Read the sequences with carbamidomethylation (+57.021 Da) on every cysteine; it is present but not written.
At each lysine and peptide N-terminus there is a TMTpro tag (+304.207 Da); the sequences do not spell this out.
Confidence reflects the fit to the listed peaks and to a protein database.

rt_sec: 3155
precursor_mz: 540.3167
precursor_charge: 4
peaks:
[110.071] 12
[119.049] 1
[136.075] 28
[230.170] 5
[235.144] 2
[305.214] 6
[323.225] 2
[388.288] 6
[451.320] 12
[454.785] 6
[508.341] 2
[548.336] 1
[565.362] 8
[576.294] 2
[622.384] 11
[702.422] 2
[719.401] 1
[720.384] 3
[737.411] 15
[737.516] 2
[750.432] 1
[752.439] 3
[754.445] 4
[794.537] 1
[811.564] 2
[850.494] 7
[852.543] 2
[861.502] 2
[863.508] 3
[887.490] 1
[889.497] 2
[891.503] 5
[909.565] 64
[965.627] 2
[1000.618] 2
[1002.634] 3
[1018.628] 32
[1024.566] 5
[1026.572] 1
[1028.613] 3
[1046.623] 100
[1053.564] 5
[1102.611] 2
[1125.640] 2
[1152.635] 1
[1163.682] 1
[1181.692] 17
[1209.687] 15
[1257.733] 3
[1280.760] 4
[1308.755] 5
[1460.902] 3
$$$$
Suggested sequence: KGDHYVLN(deam)GNK
Confidence: near certain
PTMs: deamidation on N8; Chemical formula: C78[13C]21H159N19[15N]6O27; Calculated monoisotopic mass: 2157.2364 Da; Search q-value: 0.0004; Measured neutral mass: 2157.238 Da; Residues whose order the peaks leave open: none
Assignments: 451.320 [y1] | 565.362 [y2] | 622.384 [y3] | 737.411 [y4] | 850.494 [y5] | 737.516 [b1] | 794.537 [b2] | 909.565 [b3] | 1046.623 [b4] | 1209.687 [b5] | 1308.755 [b6] | 548.336 [y2-17] | 719.401 [y4-18] | 720.384 [y4-17] | 1028.613 [b4-18] | 702.422 [b7-18^2] | 1018.628 [a4] | 1181.692 [a5] | 1280.760 [a6] | 110.071 [Imm-H] | 136.075 [Imm-Y] | 305.214 [intact tag]

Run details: Species: Mus musculus. Peptides were generated by digestion with trypsin. The measurements were made on Orbitrap Fusion Lumos.